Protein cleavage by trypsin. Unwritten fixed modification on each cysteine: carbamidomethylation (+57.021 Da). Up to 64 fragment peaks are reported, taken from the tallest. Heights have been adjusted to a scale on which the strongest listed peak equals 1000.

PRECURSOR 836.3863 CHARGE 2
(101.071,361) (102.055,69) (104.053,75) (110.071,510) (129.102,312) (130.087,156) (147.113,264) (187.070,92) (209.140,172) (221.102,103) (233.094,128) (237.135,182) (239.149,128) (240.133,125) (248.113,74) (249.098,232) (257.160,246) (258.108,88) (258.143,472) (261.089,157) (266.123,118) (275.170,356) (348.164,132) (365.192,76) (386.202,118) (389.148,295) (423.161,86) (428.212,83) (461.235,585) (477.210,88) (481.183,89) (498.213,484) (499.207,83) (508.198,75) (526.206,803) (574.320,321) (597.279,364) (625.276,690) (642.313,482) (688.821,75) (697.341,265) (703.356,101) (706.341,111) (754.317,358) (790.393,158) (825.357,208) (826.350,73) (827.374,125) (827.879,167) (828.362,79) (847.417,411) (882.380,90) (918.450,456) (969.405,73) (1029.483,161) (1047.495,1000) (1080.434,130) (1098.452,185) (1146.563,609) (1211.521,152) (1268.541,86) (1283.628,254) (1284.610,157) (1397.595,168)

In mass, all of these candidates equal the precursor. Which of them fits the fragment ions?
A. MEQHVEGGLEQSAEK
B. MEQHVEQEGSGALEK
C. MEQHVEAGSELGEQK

MEQHVEAGSELGEQK (C). Tally of matched b and y ions: 12 for A, 14 for B and 24 for C.

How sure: 0.99
Peak identities: {"y1": 147.11, "y2": 275.17, "y4": 461.24, "y5": 574.32, "y6": 703.36, "y7": 790.39, "y8": 847.42, "y9": 918.45, "y10": 1047.50, "y11": 1146.56, "y12": 1283.63, "y12++": 642.31, "y13++": 706.34, "b2": 261.09, "b3": 389.15, "b4": 526.21, "b5": 625.28, "b6": 754.32, "b7": 825.36, "b8": 882.38, "b9": 969.41, "b10": 1098.45, "b11": 1211.52, "b13": 1397.60, "y1-H2O": 129.10, "y1-NH3": 130.09, "y2-H2O": 257.16, "y2-NH3": 258.14, "y3-H2O": 386.20, "y10-H2O": 1029.48, "y13-H2O++": 697.34, "b4-H2O": 508.20, "b10-H2O": 1080.43, "a2": 233.09, "a4": 498.21, "a5": 597.28, "precursor-H2O++": 827.37, "precursor-NH3++": 827.88, "int GE": 187.07, "int HV-CO": 209.14, "int HV": 237.14, "int EQ": 258.11, "int QH": 266.12, "int QHV": 365.19, "int LGEQ": 428.21, "imm Q": 101.07, "imm E": 102.06, "imm M": 104.05, "imm H": 110.07}